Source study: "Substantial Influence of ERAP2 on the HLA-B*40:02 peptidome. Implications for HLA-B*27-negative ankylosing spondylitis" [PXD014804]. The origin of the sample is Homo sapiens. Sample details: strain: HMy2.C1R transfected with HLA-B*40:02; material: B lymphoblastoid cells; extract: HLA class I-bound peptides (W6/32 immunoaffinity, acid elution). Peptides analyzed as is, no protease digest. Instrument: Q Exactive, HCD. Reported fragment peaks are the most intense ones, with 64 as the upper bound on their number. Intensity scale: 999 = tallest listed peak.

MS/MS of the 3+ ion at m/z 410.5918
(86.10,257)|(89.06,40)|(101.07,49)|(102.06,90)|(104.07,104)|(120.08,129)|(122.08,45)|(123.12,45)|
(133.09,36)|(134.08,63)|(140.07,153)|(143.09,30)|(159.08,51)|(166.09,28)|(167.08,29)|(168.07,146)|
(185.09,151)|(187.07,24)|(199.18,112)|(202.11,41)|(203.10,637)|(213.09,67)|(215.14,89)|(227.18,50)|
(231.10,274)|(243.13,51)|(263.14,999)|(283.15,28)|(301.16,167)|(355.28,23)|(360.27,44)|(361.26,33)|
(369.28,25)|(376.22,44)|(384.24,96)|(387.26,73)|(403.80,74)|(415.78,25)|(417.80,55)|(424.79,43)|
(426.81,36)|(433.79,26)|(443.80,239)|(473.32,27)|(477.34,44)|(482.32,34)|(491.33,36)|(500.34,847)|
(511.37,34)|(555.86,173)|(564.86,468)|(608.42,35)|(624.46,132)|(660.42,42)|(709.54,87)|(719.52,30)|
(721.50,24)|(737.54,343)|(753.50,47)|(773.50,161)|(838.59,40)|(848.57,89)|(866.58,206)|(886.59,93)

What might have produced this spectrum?
TELLIRKLPF (confident)

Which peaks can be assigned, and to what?
166.09 y1, 263.14 y2, 376.22 y3, 660.42 y5, 773.50 y6, 387.26 y6^2, 886.59 y7, 443.80 y7^2, 500.34 y8^2, 564.86 y9^2, 231.10 b2, 555.86 y9-H2O^2, 213.09 b2-H2O, 203.10 a2, 199.18 internal LL-CO, 215.14 internal EL-CO, 227.18 internal LL, 243.13 internal EL, 511.37 internal LIRK, 86.10 imm(L/I), 102.06 imm(E), 120.08 imm(F)

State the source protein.
Histone H3.3 (H3-3A, P84243), residues 59 to 68 (other genes whose proteins hold it: 5).

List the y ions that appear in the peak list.
y1, y2, y3, y5, y6, y7, y8 and y9.